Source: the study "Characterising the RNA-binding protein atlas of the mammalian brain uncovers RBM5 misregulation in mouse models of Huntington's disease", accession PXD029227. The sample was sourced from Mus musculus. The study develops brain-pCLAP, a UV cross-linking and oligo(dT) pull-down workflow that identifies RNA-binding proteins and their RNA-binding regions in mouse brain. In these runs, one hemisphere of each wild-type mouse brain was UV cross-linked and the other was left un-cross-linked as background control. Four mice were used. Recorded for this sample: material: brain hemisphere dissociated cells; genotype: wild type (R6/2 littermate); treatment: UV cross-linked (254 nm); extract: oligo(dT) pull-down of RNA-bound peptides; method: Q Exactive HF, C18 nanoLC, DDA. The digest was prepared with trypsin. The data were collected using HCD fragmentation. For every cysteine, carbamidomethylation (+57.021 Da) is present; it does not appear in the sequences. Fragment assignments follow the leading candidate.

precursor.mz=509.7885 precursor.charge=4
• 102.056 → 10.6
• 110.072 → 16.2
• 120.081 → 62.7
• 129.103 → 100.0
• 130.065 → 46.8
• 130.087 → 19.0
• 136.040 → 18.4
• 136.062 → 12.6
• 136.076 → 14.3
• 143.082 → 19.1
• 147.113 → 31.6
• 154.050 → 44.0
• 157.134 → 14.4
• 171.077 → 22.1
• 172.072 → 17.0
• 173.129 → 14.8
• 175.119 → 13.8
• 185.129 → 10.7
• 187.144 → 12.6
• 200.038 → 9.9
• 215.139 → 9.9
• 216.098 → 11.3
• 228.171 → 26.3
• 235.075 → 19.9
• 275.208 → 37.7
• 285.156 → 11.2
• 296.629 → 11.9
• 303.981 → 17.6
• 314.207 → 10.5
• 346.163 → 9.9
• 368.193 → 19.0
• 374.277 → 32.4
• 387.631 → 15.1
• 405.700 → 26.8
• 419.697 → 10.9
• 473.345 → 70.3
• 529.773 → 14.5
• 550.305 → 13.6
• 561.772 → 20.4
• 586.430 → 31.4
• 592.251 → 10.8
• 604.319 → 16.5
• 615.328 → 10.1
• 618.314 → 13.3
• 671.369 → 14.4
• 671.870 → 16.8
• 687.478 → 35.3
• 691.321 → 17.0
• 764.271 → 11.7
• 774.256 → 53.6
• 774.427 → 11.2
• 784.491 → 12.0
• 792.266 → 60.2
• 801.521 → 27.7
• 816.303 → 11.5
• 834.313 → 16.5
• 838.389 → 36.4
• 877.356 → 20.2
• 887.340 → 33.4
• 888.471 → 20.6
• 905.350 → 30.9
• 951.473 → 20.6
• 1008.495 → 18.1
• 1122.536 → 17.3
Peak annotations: {"y1": 147.11, "y2": 275.21, "y3": 374.28, "y4": 473.35, "y5": 586.43, "y6": 687.48, "y7": 801.52, "b2": 235.08, "b5": 592.25, "b5²⁺": 296.63, "b6": 691.32, "b6²⁺": 346.16, "b7": 838.39, "b7²⁺": 419.70, "b8": 951.47, "b9": 1008.50, "b10": 1122.54, "b10²⁺": 561.77, "b11²⁺": 618.31, "y1-H2O": 129.10, "y1-NH3": 130.09, "y7-NH3": 784.49, "b2-CH4SO": 171.08, "internal IGN": 285.16, "internal TLV": 314.21, "imm(F)": 120.08}
Peptide matches: {"SM[Oxidation]NSRVFIGNLNTLVVKK": "99%"}
Modifications: oxidation on M2
Calculated monoisotopic mass: 2035.1248 Da
Error: +0.0 ppm
Cleavages seen: 14 of 17
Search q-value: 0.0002
Protein: Heterogeneous nuclear ribonucleoproteins C1/C2 (Hnrnpc, Q9Z204)
Residues: 13-30
Organism: Mus musculus
Observed mass: 2035.125 Da
Order not shown by the fragments: S1-M2, N3-R5